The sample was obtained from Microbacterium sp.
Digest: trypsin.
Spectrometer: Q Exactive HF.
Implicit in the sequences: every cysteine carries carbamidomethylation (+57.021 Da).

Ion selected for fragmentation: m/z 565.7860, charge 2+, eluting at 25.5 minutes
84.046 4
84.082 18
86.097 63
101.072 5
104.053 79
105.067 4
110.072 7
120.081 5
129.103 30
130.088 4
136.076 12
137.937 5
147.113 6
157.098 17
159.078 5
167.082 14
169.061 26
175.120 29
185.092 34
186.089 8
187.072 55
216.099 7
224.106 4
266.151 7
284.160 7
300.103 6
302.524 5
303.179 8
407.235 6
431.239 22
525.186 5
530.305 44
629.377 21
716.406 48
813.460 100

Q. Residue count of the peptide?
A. 10 amino acid residues.

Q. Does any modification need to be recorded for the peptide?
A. No.

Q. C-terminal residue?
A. Arginine (R)

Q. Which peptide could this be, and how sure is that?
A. EGMPSVVQQR 0.99

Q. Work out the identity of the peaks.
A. 84.046 (immonium E-18), 101.072 (immonium Q), 104.053 (immonium M), 157.098 (int(PS-28)), 159.078 (a2), 167.082 (int(PS-18)), 169.061 (b2-18), 175.120 (y1), 185.092 (int(PS)), 187.072 (b2), 266.151 (int(PSV-18)), 284.160 (int(PSV)), 300.103 (b3-18), 303.179 (y2), 407.235 (y7^2+), 431.239 (y3), 530.305 (y4), 629.377 (y5), 716.406 (y6), 813.460 (y7)

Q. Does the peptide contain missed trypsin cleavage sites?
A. None present.